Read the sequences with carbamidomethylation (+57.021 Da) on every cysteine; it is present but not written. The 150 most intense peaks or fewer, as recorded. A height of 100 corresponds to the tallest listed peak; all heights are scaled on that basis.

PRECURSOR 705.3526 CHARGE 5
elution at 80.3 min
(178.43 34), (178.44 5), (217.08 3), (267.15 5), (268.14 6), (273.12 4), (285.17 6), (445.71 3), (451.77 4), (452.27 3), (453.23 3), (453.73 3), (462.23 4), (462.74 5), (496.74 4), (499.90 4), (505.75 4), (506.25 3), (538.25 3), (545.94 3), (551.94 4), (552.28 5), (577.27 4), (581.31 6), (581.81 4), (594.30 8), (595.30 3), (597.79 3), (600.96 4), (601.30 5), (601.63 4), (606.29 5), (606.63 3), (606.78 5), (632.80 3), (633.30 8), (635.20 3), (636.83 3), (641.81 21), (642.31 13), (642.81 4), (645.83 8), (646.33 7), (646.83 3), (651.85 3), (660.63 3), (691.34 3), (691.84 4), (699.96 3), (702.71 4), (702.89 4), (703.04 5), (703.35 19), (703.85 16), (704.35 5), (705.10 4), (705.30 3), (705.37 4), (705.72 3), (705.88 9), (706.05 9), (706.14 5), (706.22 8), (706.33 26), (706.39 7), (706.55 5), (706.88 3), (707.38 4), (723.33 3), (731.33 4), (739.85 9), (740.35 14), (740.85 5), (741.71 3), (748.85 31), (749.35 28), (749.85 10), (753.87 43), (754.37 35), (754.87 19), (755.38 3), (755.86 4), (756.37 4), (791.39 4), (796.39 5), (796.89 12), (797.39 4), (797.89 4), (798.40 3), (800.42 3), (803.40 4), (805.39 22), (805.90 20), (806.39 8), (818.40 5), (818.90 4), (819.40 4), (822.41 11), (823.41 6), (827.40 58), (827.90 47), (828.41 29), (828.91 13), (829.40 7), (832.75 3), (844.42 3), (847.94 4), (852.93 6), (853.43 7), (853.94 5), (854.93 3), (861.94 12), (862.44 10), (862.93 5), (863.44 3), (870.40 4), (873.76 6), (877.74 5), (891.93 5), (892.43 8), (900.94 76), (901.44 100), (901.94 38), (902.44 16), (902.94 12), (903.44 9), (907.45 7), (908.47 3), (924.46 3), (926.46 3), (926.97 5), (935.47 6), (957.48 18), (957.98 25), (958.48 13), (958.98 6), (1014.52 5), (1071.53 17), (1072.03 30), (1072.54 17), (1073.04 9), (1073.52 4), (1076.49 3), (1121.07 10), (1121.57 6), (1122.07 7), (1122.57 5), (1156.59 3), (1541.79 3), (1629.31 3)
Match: QRPPDLDTSSNAVDLLFFTDESGDSRGWKLR
P(correct): 0.99
Could also be: none found
Mods: none
Precursor error: +2.6 ppm
Bonds covered: 17 of 30
Measured neutral mass: 3521.727 Da
Peak assignments: 217.08 -> int. DT; 268.14 -> b2-NH3; 273.12 -> int. SNA; 285.17 -> b2; 451.77 -> y7++; 452.27 -> y7++ 13C; 453.23 -> b8-H2O++; 453.73 -> b8-H2O++ 13C; 462.23 -> b8++; 462.74 -> b8++ 13C; 496.74 -> b9-H2O++; 505.75 -> b9++; 506.25 -> b9++ 13C; 538.25 -> int. PPDLD; 551.94 -> y14+++; 552.28 -> y14+++ 13C; 577.27 -> b5-NH3; 581.31 -> y10++; 581.81 -> y10++ 13C; 594.30 -> b5; 595.30 -> b5 13C; 600.96 -> y15+++; 601.30 -> y15+++ 13C; 601.63 -> y15+++ 13C2; 606.29 -> b11++; 632.80 -> b12-H2O++; 636.83 -> y11-H2O++; 641.81 -> b12++; 642.31 -> b12++ 13C; 642.81 -> b12++ 13C2; 645.83 -> y11++; 646.33 -> y11++ 13C; 646.83 -> y11++ 13C2; 691.34 -> b13++; 691.84 -> b13++ 13C; 703.35 -> y12++; 703.85 -> y12++ 13C; 704.35 -> y12++ 13C2; 739.85 -> b14-H2O++; 740.35 -> b14-NH3++; 740.85 -> b14-NH3++ 13C; 748.85 -> b14++; 749.35 -> b14++ 13C; 749.85 -> b14++ 13C2; 753.87 -> y13++; 754.37 -> y13++ 13C; 754.87 -> y13++ 13C2; 755.38 -> y13++ 13C3; 796.39 -> b15-H2O++; 796.89 -> b15-NH3++; 797.39 -> b15-NH3++ 13C; 797.89 -> b15-NH3++ 13C2; 798.40 -> b15-NH3++ 13C3; 805.39 -> b15++; 805.90 -> b15++ 13C; 806.39 -> b15++ 13C2; 818.40 -> y14-H2O++; 818.90 -> y14-H2O++ 13C; 819.40 -> y14-H2O++ 13C2; 822.41 -> b7; 823.41 -> b7 13C; 827.40 -> y14++; 827.90 -> y14++ 13C; 828.41 -> y14++ 13C2; 828.91 -> y14++ 13C3; 852.93 -> b16-H2O++; 853.43 -> b16-H2O++ 13C; 853.94 -> b16-H2O++ 13C2; 861.94 -> b16++; 862.44 -> b16++ 13C; 862.93 -> b16++ 13C2; 863.44 -> b16++ 13C3; 891.93 -> y15-H2O++; 892.43 -> y15-NH3++; 900.94 -> y15++; 901.44 -> y15++ 13C; 901.94 -> y15++ 13C2; 902.44 -> y15++ 13C3; 926.46 -> b17-H2O++; 926.97 -> b17-NH3++; 935.47 -> b17++; 957.48 -> y16++; 957.98 -> y16++ 13C; 958.48 -> y16++ 13C2; 958.98 -> y16++ 13C3; 1071.53 -> y18++; 1072.03 -> y18++ 13C; 1072.54 -> y18++ 13C2; 1073.04 -> y18++ 13C3; 1121.07 -> y19++; 1121.57 -> y19++ 13C; 1122.07 -> y19++ 13C2; 1122.57 -> y19++ 13C3; 1156.59 -> y20++

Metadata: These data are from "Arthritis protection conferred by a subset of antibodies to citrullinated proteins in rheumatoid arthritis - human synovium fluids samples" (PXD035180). Origin (species): Homo sapiens. Sample conditions: material: synovial fluid, immunoprecipitated; clinical group: rheumatoid arthritis. The sample was digested using trypsin. Run on Orbitrap Fusion Lumos, fragmented with HCD.